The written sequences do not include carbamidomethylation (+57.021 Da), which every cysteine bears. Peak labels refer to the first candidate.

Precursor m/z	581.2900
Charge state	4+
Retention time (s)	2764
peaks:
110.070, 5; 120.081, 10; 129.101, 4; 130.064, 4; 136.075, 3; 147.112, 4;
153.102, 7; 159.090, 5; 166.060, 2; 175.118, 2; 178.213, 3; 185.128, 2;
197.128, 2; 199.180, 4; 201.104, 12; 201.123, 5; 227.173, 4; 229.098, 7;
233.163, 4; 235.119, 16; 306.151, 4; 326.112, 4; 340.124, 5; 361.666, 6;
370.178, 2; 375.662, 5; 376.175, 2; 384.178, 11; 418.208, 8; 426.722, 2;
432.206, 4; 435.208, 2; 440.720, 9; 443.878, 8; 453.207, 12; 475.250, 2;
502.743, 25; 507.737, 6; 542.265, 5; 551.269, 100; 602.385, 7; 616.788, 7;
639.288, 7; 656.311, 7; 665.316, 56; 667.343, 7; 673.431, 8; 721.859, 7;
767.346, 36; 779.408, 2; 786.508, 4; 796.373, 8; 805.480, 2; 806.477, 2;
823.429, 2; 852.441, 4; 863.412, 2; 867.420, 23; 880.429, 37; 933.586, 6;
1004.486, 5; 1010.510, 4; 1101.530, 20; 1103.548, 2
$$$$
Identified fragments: 175.12: y(1); 667.34: y(5); 796.37: y(6); 867.42: y(7); 1004.49: y(8); 502.74: y(8)^2+; 1101.53: y(9); 551.27: y(9)^2+; 616.79: y(10)^2+; 665.32: y(11)^2+; 443.88: y(11)^3+; 721.86: y(12)^2+; 340.12: b(3); 453.21: b(4); 639.29: b(5); 767.35: b(6); 384.18: b(6)^2+; 880.43: b(7); 440.72: b(7)^2+; 542.27: y(9)-H2O^2+; 656.31: y(11)-H2O^2+; 375.66: b(6)-NH3^2+; 863.41: b(7)-NH3; 432.21: b(7)-NH3^2+; 852.44: a(7); 199.18: internal LL-CO; 201.10: internal PM-CO; 201.12: internal VT; 227.17: internal LL; 229.10: internal PM; 235.12: internal PH; 306.15: internal PHA; 110.07: imm H; 136.08: imm Y; 159.09: imm W
Possible peptides: {"DSHLWQLLPMPHAEYEVTR": "99%"}
Modifications: none
Monoisotopic mass: 2321.1263 Da
Precursor error: +2.0 ppm
Intensity explained: 81%
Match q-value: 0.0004

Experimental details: Recorded for this sample: run type: standard; material: synthetic tryptic peptide pool. MS instrument: Orbitrap Fusion ETD | fragmentation: HCD. No biological sample was used; the peptides were synthesised.